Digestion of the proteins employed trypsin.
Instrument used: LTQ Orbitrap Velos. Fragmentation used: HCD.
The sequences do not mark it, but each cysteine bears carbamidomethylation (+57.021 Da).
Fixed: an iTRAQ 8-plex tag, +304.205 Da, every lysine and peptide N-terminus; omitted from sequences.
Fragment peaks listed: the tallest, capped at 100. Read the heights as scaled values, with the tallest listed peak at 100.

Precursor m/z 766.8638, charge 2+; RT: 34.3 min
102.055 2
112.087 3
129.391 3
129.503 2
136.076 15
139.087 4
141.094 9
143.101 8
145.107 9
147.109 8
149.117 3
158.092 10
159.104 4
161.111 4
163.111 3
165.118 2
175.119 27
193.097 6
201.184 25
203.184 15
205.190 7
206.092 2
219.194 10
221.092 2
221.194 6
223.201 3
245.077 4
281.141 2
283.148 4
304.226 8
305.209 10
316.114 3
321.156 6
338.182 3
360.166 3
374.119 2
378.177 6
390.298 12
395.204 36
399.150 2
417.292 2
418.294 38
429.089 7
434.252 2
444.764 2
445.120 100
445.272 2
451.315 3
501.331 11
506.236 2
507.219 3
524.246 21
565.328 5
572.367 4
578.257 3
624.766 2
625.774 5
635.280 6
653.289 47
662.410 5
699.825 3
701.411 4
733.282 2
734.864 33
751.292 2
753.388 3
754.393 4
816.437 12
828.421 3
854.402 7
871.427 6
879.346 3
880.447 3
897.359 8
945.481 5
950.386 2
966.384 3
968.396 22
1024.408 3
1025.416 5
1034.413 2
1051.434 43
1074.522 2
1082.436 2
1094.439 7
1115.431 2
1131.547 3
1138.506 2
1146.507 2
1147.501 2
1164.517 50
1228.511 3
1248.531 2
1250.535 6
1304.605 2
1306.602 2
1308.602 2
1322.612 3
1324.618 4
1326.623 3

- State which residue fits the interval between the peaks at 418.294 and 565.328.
  Gap 147.034: methionine (M) with oxidation, residue mass 147.035.

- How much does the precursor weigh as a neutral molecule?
  The m/z less the proton mass (1.00728), all multiplied by 2, is 1531.713 Da.

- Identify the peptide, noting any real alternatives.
  LM[+15.9949]AEDEEGYR, 0.99

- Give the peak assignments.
  Imm-E 102.055 | Imm-R-NH3 112.087 | Imm-Y 136.076 | y1-NH3 158.092 | y1 175.119 | intact tag 305.209 | int. AED 316.114 | y2-NH3 321.156 | y2 338.182 | int. EDE 374.119 | y3-NH3 378.177 | a1 390.298 | y3 395.204 | b1 418.294 | b2-CH4SO 501.331 | y4-H2O 506.236 | y4-NH3 507.219 | y4 524.246 | b2 565.328 | b3-CH4SO 572.367 | y5-H2O 635.280 | y5 653.289 | b4-CH4SO 701.411 | precursor-CH4SO²⁺ 734.864 | y6-NH3 751.292 | b5-CH4SO 816.437 | y7-H2O 879.346 | y7 897.359 | b6-CH4SO 945.481 | y8-H2O 950.386 | y8 968.396 | y9-CH4SO 1051.434 | b7-CH4SO 1074.522 | y9 1115.431 | b8-CH4SO 1131.547

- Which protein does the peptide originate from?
  SWI/SNF-related matrix-associated actin-dependent regulator of chromatin subfamily A member 4 (Smarca4, Q8K1P7, Rattus norvegicus), residues 530 to 539; the same sequence is also encoded elsewhere (other genes: 2).

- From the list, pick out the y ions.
  y1, y2, y3, y4, y5, y7, y8 and y9.

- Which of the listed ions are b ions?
  b1 and b2.

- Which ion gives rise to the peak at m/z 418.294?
  m/z 418.294 is labelled b1, which refers to the first residue (L), charge 1+.